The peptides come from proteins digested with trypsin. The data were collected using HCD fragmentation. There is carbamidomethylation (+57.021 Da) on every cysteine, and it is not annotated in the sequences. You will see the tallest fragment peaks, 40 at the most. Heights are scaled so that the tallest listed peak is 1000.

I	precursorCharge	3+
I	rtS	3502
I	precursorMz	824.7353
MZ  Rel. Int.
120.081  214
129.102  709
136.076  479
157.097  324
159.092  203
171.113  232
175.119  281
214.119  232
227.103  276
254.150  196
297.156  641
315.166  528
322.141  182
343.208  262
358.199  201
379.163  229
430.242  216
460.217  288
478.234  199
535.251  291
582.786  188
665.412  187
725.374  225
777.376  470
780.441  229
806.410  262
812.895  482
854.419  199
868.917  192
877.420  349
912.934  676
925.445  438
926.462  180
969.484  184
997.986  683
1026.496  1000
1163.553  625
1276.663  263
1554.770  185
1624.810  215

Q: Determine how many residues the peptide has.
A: Peptide length = 24 residues.

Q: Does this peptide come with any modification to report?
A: Yes, carbamylation on the N-terminus.

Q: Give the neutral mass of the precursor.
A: 2471.184 Da, i.e. (m/z − 1.00728) × 3.

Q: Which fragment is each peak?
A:
129.10  a1
136.08  imm. Y
157.10  b1
171.11  int. GL
175.12  y1
214.12  b2
297.16  b3-H2O
315.17  b3
322.14  int. GTY
343.21  y3
379.16  int. GTYG
430.24  y4
460.22  b4-H2O
478.23  b4
535.25  b5
725.37  y7
777.38  y15++
812.90  y16++
854.42  y8
868.92  y17-NH3++
877.42  y17++
912.93  y18++
925.45  y9
969.48  y19++
997.99  y20++
1026.50  y10
1163.55  y11

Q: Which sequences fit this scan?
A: {"(carb)-LGTYGLAEAGGYLHTAEGTHSPAR": "very strong"}

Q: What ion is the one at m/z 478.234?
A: Ion b4 is the peak at m/z 478.234: the first 4 residues (LGTY), charge 1+.

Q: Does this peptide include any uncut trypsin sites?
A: No missed sites.

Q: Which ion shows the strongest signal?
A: m/z 1026.496 is due to y10, that is, the last 10 residues (TAEGTHSPAR), charge 1+.

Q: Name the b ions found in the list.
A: b1, b2, b3, b4 and b5.